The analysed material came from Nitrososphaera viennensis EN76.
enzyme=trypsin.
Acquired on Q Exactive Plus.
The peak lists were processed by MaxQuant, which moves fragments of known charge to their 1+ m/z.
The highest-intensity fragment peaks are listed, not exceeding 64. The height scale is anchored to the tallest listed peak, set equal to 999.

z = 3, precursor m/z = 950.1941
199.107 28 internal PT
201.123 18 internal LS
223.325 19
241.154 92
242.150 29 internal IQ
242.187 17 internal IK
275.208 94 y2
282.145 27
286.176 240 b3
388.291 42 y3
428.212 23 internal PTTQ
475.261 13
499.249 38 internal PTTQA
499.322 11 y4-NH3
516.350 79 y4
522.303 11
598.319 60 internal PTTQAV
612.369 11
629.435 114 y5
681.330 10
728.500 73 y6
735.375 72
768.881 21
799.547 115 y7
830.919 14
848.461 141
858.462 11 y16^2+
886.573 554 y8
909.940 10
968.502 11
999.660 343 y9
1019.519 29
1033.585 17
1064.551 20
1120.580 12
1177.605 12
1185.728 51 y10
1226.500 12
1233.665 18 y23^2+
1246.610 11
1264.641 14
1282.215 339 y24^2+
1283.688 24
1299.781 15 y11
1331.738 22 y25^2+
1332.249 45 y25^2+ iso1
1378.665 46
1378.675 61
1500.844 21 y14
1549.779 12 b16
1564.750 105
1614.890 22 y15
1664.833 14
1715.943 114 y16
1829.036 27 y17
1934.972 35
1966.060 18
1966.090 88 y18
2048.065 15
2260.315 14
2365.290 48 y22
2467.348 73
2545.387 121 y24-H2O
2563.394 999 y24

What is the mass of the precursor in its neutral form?
2847.560 Da, i.e. (m/z − 1.00728) × 3.

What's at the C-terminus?
It is lysine (K).

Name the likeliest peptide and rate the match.
SVVPTTQAVHLTNGGSNWLSAVIQIKK
Assignment confidence: 0.99
Competing matches: -